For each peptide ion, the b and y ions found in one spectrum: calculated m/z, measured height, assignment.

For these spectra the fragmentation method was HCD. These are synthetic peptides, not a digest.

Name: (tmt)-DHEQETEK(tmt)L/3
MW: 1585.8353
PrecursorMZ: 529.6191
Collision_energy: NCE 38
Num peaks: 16
132.102 4 y1+
241.632 32 b2++
306.153 40 b3++
345.197 41 b1+
370.182 98 b4++
434.704 43 b5++
482.256 100 b2+
485.227 12 b6++
489.360 73 y2+
611.299 79 b3+
618.402 55 y3+
719.450 64 y4+
739.357 16 b4+
848.493 34 y5+
868.400 10 b5+
976.551 6 y6+

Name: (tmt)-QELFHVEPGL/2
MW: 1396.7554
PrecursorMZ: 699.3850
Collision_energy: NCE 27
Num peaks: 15
189.123 7 y2+
286.176 63 y3+
415.219 7 y4+
442.745 29 b5++
487.271 2 b2+
492.279 18 b6++
556.801 100 b7++
600.355 3 b3+
605.327 7 b8++
633.838 8 b9++
651.346 2 y6+
747.424 10 b4+
884.483 10 b5+
983.551 11 b6+
1112.594 29 b7+

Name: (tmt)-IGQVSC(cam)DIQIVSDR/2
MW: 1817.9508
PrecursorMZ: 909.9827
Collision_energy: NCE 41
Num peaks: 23
175.119 100 y1+
290.146 8 y2+
343.254 48 b1+
377.178 14 y3+
400.276 29 b2+
476.246 12 y4+
528.334 56 b3+
589.330 8 y5+
627.403 27 b4+
714.435 12 b5+
717.389 5 y6+
830.473 43 y7+
874.465 5 b6+
945.500 4 y8+
989.492 48 b7+
1102.576 9 b8+
1105.531 3 y9+
1192.563 7 y10+
1230.635 8 b9+
1291.631 4 y11+
1343.719 1 b10+
1476.711 8 y13+
1644.846 2 b13+

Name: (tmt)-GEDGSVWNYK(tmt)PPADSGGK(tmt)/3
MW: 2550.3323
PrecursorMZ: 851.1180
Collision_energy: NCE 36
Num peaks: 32
287.192 3 b1+
376.276 9 y1+
416.234 6 b2+
430.737 6 y7++
433.297 4 y2+
479.264 25 y8++
490.319 7 y3+
531.261 32 b3+
577.351 36 y4+
588.283 3 b4+
657.893 8 y9++
675.315 13 b5+
692.378 10 y5+
739.424 5 y10++
763.415 7 y6+
774.383 18 b6+
796.446 5 y11++
797.917 61 b10++
846.443 5 b11++
860.468 24 y7+
889.486 4 y12++
930.488 2 b13++
939.020 1 y13++
957.520 100 y8+
960.462 10 b7+
988.002 9 b14++
1011.046 7 y15++
1068.560 1 y16++
1074.505 17 b8+
1237.569 11 b9+
1314.778 3 y9+
1594.827 5 b10+

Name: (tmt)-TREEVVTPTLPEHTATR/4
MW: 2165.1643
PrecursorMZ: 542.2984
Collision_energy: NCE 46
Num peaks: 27
175.119 50 y1+
244.163 6 b2++
276.167 10 y2+
293.159 17 y5++
308.684 8 b3++
331.218 3 b1+
347.204 26 y3+
357.680 2 y6++
373.206 100 b4++
406.206 6 y7++
422.740 60 b5++
448.251 68 y4+
472.274 65 b6++
522.798 69 b7++
571.324 16 b8++
585.310 52 y5+
616.362 3 b3+
621.848 14 b9++
714.353 27 y6+
745.404 27 b4+
811.406 50 y7+
844.473 28 b5+
924.490 3 y8+
943.541 17 b6+
1025.537 2 y9+
1044.589 13 b7+
1242.689 3 b9+

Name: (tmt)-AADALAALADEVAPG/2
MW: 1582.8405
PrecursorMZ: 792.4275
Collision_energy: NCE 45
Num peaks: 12
173.092 88 y2+
244.129 8 y3+
301.207 11 b1+
372.244 6 b2+
487.271 64 b3+
558.308 88 b4+
671.393 100 b5+
742.430 86 b6+
813.467 82 b7+
926.551 6 b8+
997.588 2 b9+
1112.615 5 b10+

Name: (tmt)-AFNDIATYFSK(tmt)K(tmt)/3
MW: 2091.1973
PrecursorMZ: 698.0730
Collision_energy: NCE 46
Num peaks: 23
301.207 33 b1+
367.270 1 y2++
376.276 21 y1+
410.786 2 y3++
448.276 15 b2+
484.321 2 y4++
562.319 13 b3+
565.852 3 y5++
616.376 2 y6++
651.895 2 y7++
677.346 100 b4+
708.437 1 y8++
733.534 5 y2+
790.430 17 b5+
820.566 9 y3+
861.467 16 b6+
962.514 7 b7+
967.634 8 y4+
1125.578 3 b8+
1130.697 5 y5+
1231.745 4 y6+
1272.646 1 b9+
1302.782 4 y7+

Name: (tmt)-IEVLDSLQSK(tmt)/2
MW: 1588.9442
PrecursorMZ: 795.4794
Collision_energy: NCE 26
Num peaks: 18
343.254 59 b1+
376.276 47 y1+
463.308 32 y2+
472.297 47 b2+
571.365 35 b3+
591.366 20 y3+
684.449 31 b4+
704.450 10 y4+
791.482 100 y5+
799.476 93 b5+
886.508 11 b6+
906.509 34 y6+
999.592 16 b7+
1019.593 37 y7+
1118.662 23 y8+
1127.651 17 b8+
1214.683 14 b9+
1247.704 48 y9+

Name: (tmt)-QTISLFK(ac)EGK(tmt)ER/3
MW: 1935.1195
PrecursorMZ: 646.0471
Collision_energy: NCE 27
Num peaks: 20
120.081 12 imm. F
175.119 53 y1+
358.229 35 b1+
359.724 100 y4++
424.245 9 y5++
459.276 9 b2+
509.298 10 y6++
545.329 11 b7++
572.361 11 b3+
582.832 8 y7++
659.393 13 b4+
682.890 21 y9++
718.441 6 y4+
739.432 14 y10++
772.477 21 b5+
789.956 38 y11++
816.990 10 b10++
847.484 6 y5+
881.511 63 b11++
919.545 12 b6+

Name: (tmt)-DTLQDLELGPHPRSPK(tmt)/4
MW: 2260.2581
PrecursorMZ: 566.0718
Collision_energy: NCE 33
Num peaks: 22
345.197 3 b1+
349.880 6 y7+++
368.887 6 y8+++
376.276 22 y1+
406.582 9 y9+++
407.261 19 y5++
446.245 25 b2+
449.596 3 y10+++
473.328 3 y2+
475.790 6 y6++
487.291 6 y11+++
524.317 41 y7++
552.827 100 y8++
559.329 41 b3+
609.369 91 y9++
673.891 66 y10++
687.387 12 b4+
730.433 12 y11++
787.946 22 y12++
802.414 53 b5+
915.498 6 b6+
1044.541 9 b7+

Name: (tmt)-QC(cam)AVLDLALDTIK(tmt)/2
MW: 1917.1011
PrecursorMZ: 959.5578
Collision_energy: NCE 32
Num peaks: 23
358.229 43 b1+
376.276 77 y1+
489.360 20 y2+
518.259 25 b2+
589.297 40 b3+
590.407 100 y3+
688.365 60 b4+
705.434 27 y4+
801.449 34 b5+
818.518 27 y5+
889.556 29 y6+
916.476 89 b6+
1002.640 55 y7+
1029.560 28 b7+
1100.597 33 b8+
1117.667 28 y8+
1213.681 14 b9+
1230.751 31 y9+
1328.708 38 b10+
1400.856 9 y11+
1429.756 8 b11+
1542.840 6 b12+
1560.887 16 y12+

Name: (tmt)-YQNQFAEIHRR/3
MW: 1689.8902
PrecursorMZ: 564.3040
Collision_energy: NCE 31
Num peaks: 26
175.119 100 y1+
234.643 14 y3++
291.185 67 y4++
331.220 8 y2+
355.706 8 y5++
391.225 11 y6++
393.234 32 b1+
464.759 9 y7++
468.279 17 y3+
521.292 41 b2+
528.789 12 y8++
581.363 11 y4+
585.810 8 y9++
635.335 38 b3+
649.839 18 y10++
680.846 8 b9++
710.406 12 y5+
758.897 97 b10++
763.394 74 b4+
781.443 17 y6+
910.462 20 b5+
928.511 8 y7+
981.499 11 b6+
1110.542 42 b7+
1223.626 12 b8+
1360.685 5 b9+

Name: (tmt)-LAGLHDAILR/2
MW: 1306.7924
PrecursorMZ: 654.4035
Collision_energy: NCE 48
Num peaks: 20
175.119 79 y1+
288.203 13 y2+
343.254 37 b1+
361.232 26 b5++
401.287 7 y3+
414.291 28 b2+
418.745 100 b6++
419.251 32 y7++
454.264 13 b7++
471.313 62 b3+
472.324 76 y4+
567.348 2 b9++
584.397 76 b4+
587.351 11 y5+
724.410 6 y6+
836.483 17 b6+
837.494 6 y7+
894.516 3 y8+
907.520 3 b7+
965.553 6 y9+